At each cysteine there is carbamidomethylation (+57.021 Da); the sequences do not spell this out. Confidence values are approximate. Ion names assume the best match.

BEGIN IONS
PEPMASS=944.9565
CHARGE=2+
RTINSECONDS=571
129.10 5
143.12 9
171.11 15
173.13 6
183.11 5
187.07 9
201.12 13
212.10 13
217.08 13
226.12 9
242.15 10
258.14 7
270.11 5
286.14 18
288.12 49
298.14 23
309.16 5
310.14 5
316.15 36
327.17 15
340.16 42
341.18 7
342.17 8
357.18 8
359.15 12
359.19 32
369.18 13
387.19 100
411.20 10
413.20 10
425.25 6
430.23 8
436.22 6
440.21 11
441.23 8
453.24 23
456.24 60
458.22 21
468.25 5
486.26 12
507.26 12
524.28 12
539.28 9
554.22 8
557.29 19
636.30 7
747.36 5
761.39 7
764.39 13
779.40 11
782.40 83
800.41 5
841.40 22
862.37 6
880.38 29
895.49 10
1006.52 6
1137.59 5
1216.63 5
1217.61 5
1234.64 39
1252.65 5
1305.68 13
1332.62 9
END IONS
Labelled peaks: y(4) (554.22), y(7) (880.38), y(11) (1332.62), b(2) (201.12), b(3) (316.15), b(4) (387.19), b(5) (486.26), b(6) (557.29), b(12) (1234.64), y(1)-H2O (129.10), y(2)-H2O (258.14), y(3)-H3PO4 (359.19), y(4)-H3PO4 (456.24), y(7)-H3PO4 (782.40), y(7)-H2O (862.37), y(8)-H3PO4 (895.49), y(10)-H3PO4 (1137.59), y(12)-H3PO4 (1305.68), b(2)-H2O (183.11), b(3)-H2O (298.14), b(4)-H2O (369.18), b(5)-H2O (468.25), b(6)-H2O (539.28), b(12)-H2O (1216.63), b(12)-NH3 (1217.61), a(2) (173.13), internal AV-CO (143.12), internal AV (171.11), internal DA (187.07), internal PN (212.10), internal TD (217.08), internal PQ (226.12), internal QL (242.15), internal TDA-H2O (270.11), internal DAV (286.14), internal TDA (288.12), internal PQT-H2O (309.16), internal PQT (327.17), internal PNQ (340.16), internal DAVA (357.18), internal APNQ (411.20), internal PNQL (453.24)
Matches:
* VTDAVAPNQLPQTPT(+79.97)EK	0.95
Formula: C78H130N21O31P | Theoretical neutral mass: 1887.8979 Da | Bonds covered: 8 of 16 | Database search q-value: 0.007

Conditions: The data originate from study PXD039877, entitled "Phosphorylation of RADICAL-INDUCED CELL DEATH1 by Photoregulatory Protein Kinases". This one is from Arabidopsis thaliana. Sample conditions: material: recombinant GST-RCD1 protein; treatment: in vitro kinase assay with GST-PPK1; extract: TiO2 phosphopeptide enrichment. enzyme=trypsin. Mass spectrometer: Q Exactive HF. Fragmentation method: HCD.